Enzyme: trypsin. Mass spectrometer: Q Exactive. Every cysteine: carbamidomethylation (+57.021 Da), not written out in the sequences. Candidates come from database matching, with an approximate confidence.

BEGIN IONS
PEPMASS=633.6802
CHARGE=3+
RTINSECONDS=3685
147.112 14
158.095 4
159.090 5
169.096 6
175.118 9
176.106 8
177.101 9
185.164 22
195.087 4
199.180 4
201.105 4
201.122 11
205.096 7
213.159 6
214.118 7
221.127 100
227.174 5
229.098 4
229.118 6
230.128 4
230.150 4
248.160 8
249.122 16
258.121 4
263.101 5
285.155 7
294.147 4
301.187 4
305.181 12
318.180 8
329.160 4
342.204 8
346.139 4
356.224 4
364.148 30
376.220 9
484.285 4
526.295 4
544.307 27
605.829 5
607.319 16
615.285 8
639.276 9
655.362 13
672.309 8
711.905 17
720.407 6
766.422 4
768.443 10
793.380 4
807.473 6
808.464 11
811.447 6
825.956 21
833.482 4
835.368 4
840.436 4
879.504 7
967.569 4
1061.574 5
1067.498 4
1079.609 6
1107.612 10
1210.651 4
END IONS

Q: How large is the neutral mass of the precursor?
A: Multiplying (m/z − 1.00728) by 3 gives a neutral mass of 1898.019 Da.

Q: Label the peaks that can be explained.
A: y1 = 147.112, int. PA = 169.096, int. LV-28 = 185.164, int. IL-28 = 199.180, int. DI-28 = 201.122, int. LV = 213.159, a2 = 221.127, int. IL = 227.174, int. DI = 229.118, y2-18 = 230.150, y2 = 248.160, b2 = 249.122, int. FD = 263.101, y3 = 305.181, int. DIL = 342.204, b3-18 = 346.139, b3 = 364.148, y4 = 376.220, y10^2+ = 484.285, y6-18 = 526.295, y6 = 544.307, y12^2+ = 605.829, y13^2+ = 655.362, y14^2+ = 711.905, y15^2+ = 768.443, y16^2+ = 825.956, y10 = 967.569, y12 = 1210.651

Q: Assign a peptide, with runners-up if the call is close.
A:
- TFDILVQDRPAVPAAGTK, probability 99%

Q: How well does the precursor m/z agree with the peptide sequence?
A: With a calculated m/z of 633.6827, the error comes to -3.9 ppm.

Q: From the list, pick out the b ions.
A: b2 and b3.

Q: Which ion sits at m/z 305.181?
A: m/z 305.181 is assigned as y3, that is, the last 3 residues (GTK), charge 1+.

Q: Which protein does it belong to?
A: Phosphoribosyl-ATP pyrophosphohydrolase (NITMOv2_0416, A0A0K2G8C6), residues 14 to 31.